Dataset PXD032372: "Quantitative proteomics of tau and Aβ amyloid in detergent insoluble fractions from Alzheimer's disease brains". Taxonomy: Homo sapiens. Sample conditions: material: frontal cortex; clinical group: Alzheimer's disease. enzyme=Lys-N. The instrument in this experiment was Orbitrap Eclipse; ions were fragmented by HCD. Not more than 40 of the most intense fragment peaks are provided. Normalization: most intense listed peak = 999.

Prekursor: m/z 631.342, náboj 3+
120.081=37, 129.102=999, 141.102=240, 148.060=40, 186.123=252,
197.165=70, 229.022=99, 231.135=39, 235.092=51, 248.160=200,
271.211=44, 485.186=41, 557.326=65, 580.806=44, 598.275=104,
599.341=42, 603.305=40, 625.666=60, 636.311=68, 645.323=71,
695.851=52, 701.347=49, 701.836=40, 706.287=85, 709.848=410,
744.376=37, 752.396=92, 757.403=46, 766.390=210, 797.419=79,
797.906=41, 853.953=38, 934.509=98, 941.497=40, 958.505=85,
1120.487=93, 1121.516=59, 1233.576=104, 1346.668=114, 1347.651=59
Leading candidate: (+57.02)-KLIQEQHPEEELIKT
Probability correct: 0.55
Next best: K(+57.02)LIQEQHPEEELIKT 0.25; KLIQEQH(+57.02)PEEELIKT 0.05
The fragments leave the site open.
Species: Homo sapiens; Precursor neutral mass: 1891.004 Da
Assigned peaks under the best match:
  248.160 y2
  958.505 y8
  853.953 y14++
  186.123 b1
  934.509 b7
  580.806 b9++
  645.323 b10++
  709.848 b11++
  766.390 b12++
  231.135 y2-NH3
  603.305 y10-H2O++
  141.102 b2-H2O++
  271.211 a2
  625.666 precursor-NH3+++
  485.186 int PEEE
  598.275 int PEEEL